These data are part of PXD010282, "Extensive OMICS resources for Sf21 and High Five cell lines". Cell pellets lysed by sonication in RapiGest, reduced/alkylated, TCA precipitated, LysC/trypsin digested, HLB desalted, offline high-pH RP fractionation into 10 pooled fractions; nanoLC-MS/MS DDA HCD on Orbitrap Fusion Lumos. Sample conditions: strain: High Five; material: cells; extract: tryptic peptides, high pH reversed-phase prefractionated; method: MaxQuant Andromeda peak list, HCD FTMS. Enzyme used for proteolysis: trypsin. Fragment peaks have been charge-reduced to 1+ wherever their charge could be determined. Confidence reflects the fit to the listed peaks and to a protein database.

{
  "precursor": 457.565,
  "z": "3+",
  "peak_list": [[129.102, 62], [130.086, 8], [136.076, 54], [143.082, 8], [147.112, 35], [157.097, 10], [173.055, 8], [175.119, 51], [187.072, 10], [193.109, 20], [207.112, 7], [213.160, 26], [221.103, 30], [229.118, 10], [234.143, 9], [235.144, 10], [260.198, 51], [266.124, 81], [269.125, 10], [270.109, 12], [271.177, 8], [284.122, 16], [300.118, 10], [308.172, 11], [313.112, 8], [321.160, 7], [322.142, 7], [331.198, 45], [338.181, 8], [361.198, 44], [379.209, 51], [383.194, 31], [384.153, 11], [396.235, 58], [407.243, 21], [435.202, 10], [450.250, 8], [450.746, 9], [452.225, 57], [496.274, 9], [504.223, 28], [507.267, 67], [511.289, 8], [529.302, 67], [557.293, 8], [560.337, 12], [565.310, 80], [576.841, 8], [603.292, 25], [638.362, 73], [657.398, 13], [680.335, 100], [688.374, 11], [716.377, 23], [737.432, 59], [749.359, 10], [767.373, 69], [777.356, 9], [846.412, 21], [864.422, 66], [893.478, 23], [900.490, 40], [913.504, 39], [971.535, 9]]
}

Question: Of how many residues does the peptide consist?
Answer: Length: 11 residues.

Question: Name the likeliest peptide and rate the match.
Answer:
1. HQLQPSDINYR (0.99)

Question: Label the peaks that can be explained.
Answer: 175.12 (y1) | 338.18 (y2) | 452.23 (y3) | 565.31 (y4) | 680.34 (y5) | 767.37 (y6) | 864.42 (y7) | 266.12 (b2) | 379.21 (b3) | 507.27 (b4) | 435.20 (y3-NH3) | 749.36 (y6-H2O) | 846.41 (y7-H2O) | 361.20 (b3-H2O) | 229.12 (internal DI) | 300.12 (internal PSD) | 136.08 (immonium Y)

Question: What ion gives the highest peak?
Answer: The peak at m/z 680.335 comes from y5, that is, the last 5 residues (DINYR), charge 1+.

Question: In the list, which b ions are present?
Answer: b2, b3 and b4.

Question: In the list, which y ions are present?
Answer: y1, y2, y3, y4, y5, y6 and y7.